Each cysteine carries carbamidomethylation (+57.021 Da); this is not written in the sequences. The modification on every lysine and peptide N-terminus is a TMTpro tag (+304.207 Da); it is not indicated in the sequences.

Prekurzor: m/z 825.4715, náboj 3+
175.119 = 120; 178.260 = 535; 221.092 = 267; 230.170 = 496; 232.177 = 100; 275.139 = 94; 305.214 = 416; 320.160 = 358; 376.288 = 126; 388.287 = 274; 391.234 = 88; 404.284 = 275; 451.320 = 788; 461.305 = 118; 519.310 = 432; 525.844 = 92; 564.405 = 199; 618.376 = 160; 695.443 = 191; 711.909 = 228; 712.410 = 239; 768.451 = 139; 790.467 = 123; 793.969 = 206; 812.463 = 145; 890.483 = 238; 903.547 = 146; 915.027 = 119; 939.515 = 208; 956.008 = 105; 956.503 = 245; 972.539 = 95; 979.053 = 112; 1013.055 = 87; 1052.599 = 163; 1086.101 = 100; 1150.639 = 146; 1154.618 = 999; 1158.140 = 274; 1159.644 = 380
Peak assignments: y1 +K (451.320), y2 +I (564.405), y3 +M (695.443), y5 +DE (939.515), y6 +I (1052.599), b1 +V (404.284), b2 +N[+0.9840] (519.310), b3 +V (618.376), b4++ +K (525.844), b7++ +NEE (711.909), b8++ +I (768.451), b10++ +DE (890.483), b11++ +M (956.008), a1 (376.288), cleaved tag (305.214), b7++ isotope (712.410)
Assignment: VN[+0.9840]VKNEEIDEMIK, very strong
Formula: C90[13C]21H187N19[15N]6O34S; Theoretical neutral mass: 2473.3920 Da; Intensity explained: 42%; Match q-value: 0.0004; Taxon: Mus musculus; Observed mass: 2473.393 Da; Order taken from the database: N5-E7, D9-E10

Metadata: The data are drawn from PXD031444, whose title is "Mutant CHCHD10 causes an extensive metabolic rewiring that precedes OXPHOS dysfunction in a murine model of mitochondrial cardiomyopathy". The sample was taken from Mus musculus. Recorded for this sample: material: heart. The peptides result from digestion with trypsin. Spectra from Orbitrap Fusion Lumos, fragmentation method HCD.